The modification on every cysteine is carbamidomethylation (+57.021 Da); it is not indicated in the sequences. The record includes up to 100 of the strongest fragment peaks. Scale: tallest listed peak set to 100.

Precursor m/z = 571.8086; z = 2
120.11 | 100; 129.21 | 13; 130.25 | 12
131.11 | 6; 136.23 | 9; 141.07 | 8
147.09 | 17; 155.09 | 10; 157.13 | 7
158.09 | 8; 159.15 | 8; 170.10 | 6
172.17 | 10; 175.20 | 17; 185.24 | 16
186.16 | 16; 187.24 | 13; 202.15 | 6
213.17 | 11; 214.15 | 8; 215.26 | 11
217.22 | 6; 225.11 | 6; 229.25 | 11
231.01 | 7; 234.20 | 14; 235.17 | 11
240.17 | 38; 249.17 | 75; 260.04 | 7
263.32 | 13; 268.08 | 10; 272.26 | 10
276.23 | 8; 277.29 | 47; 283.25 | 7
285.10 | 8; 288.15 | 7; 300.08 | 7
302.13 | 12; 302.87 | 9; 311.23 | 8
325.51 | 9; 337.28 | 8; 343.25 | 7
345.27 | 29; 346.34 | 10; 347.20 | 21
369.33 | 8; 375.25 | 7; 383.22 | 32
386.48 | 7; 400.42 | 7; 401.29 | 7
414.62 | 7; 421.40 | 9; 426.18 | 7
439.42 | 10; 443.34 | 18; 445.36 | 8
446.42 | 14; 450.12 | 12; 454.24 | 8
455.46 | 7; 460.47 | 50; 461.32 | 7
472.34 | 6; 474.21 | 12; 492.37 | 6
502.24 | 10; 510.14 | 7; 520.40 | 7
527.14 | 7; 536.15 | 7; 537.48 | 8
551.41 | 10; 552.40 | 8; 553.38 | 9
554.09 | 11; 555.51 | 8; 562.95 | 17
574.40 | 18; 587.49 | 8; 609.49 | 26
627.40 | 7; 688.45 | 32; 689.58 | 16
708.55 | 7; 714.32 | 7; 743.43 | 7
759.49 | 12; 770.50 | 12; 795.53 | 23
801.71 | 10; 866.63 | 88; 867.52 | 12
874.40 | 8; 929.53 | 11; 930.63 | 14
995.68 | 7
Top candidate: FEASVYVLSK (confident)
Elemental formula: C54H83N11O16
Precursor mass error: +0.6 ppm
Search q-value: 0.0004
Species: Deinococcus radiodurans
Residues the ladder does not order: none
Peak identities: 147.09: y1, 234.20: y2, 347.20: y3, 446.42: y4, 609.49: y5, 708.55: y6, 795.53: y7, 866.63: y8, 995.68: y9, 277.29: b2, 129.21: y1-H2O, 217.22: y2-NH3, 249.17: a2, 562.95: prec-H2O++, 136.23: imm. Y, 867.52: y8 iso1

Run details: The proteins underwent trypsin digestion. Fragmentation technique: HCD. MS2 resolution: low (0.5 m/z tolerance).